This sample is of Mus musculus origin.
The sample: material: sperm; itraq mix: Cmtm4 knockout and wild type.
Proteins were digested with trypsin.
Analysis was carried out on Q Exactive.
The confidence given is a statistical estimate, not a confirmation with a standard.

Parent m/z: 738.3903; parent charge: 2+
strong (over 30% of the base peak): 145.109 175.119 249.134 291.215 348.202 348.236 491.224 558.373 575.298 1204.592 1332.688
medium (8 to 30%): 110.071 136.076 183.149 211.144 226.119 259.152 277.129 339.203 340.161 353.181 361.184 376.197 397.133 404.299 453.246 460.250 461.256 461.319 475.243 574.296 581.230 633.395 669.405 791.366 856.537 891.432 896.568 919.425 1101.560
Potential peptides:
- (itraq4)-NVDSNLITWNR, 65%
Neutral mass: 1474.766 Da
Ions assigned: 145.109 [intact tag] | 175.119 [y1] | 259.152 [b1] | 475.243 [y3]